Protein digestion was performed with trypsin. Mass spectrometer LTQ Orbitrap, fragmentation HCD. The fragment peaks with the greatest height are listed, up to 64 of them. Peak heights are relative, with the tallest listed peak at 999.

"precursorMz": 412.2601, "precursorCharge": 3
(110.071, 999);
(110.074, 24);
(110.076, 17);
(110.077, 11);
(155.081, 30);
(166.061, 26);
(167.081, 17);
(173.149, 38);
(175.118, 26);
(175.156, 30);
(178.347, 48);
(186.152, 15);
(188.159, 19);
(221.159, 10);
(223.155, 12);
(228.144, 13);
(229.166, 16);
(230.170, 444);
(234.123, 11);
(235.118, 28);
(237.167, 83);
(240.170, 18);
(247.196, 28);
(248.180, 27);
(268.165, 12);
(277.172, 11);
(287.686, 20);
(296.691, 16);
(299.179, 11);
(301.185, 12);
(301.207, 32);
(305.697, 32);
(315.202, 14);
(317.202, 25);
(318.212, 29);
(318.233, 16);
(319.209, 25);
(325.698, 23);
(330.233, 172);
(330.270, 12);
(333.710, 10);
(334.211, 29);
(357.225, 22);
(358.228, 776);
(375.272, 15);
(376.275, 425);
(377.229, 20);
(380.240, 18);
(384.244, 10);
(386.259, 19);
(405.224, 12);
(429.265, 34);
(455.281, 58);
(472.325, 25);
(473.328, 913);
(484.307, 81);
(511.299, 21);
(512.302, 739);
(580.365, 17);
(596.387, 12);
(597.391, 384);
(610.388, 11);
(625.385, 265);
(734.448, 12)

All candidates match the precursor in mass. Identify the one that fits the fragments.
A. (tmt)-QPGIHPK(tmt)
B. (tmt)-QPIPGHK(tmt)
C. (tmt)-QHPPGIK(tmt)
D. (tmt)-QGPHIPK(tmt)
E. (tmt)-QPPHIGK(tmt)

Option A, (tmt)-QPGIHPK(tmt).

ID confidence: firm, 99%
Matched peaks:
110.07  imm(H)
155.08  internal-PG
230.17  whole tag
235.12  internal-HP
237.17  y2(2+)
268.17  internal-PGI
305.70  y3(2+)
330.23  a1
358.23  b1
376.28  y1
405.22  internal-PGIH
455.28  b2
473.33  y2
484.31  a3
512.30  b3
597.39  a4
610.39  y3
625.39  b4